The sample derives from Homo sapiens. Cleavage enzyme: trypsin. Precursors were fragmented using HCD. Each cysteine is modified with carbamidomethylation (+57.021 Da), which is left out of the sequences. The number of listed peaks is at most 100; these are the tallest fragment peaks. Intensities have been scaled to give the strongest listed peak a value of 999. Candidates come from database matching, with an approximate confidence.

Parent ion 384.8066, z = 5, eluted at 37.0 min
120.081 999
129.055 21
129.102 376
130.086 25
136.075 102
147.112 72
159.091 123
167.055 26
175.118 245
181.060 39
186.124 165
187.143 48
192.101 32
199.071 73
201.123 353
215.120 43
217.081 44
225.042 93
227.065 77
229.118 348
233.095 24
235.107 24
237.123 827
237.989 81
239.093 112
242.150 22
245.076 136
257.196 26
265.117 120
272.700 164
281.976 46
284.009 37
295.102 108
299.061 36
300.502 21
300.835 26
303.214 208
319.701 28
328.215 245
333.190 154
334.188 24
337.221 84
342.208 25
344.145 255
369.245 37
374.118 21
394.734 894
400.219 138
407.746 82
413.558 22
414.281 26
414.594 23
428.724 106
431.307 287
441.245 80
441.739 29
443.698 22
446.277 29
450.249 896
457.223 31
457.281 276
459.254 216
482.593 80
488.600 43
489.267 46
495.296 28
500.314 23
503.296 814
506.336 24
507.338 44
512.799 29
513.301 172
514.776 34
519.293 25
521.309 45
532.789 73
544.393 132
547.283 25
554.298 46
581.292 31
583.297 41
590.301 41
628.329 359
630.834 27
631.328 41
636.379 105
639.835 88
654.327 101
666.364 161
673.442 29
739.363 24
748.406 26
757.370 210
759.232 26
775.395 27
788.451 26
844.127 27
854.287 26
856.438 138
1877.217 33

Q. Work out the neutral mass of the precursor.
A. The value is 1918.997 Da, the product of (m/z − 1.00728) and 5.

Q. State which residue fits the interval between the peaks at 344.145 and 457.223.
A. Spacing 113.078 -> leucine or isoleucine (L/I), residue mass 113.084.

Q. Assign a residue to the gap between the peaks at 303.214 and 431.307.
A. With a residue mass of 128.095, lysine (K) matches the gap of 128.093.

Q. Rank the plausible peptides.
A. VEDLGKVDFEDEIKKR
Assignment confidence: secure

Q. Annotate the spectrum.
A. 120.081 imm F | 175.118 y1 | 186.124 internal GK | 201.123 a2 | 217.081 internal ED-CO | 227.065 internal ED-H2O | 229.118 b2 | 245.076 internal ED | 257.196 internal KK | 272.700 y4^2+ | 303.214 y2 | 328.215 y5-H2O^2+ | 337.221 y5^2+ | 344.145 b3 | 374.118 internal EDE | 394.734 y6^2+ | 400.219 internal GKVD | 414.281 y3-NH3 | 428.724 b8^2+ | 431.307 y3 | 450.249 y7-H2O^2+ | 457.223 b4 | 459.254 y7^2+ | 488.600 y12^3+ | 532.789 y8^2+ | 544.393 y4 | 581.292 y9-H2O^2+ | 590.301 y9^2+ | 630.834 y10-H2O^2+ | 631.328 y10-NH3^2+ | 639.835 y10^2+ | 673.442 y5 | 788.451 y6 | 856.438 b8